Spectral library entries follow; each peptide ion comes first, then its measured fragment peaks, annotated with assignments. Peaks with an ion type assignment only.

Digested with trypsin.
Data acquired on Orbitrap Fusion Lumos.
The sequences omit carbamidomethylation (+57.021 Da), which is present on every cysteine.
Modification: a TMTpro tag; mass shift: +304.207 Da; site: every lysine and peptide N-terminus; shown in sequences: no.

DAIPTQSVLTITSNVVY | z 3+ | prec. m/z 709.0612
136.076;42 = immonium Y
171.112;18 = internal-PT-CO
181.096;23 = internal-PT-H2O
182.081;79 = y1
199.107;17 = internal-PT
202.082;25 = internal-SN
214.118;11 = internal-NV
215.138;36 = internal-LT
281.148;45 = y2
285.119;12 = internal-TSN-H2O
301.150;29 = internal-SNV
303.129;35 = internal-TSN
309.155;57 = internal-PTQ-H2O
327.165;70 = internal-PTQ
383.228;20 = internal-AIPT
402.198;47 = internal-TSNV
414.197;42 = internal-PTQS
420.241;56 = b1
463.283;21 = a2
491.277;259 = b2
576.367;73 = a3
604.361;999 = b3
701.410;12 = b4
784.449;30 = b5-H2O
802.461;69 = b5
930.518;35 = b6
999.541;79 = b7-H2O
1017.549;32 = b7
1116.619;38 = b8
1229.706;22 = b9
1312.743;13 = b10-H2O
Confidence: 99%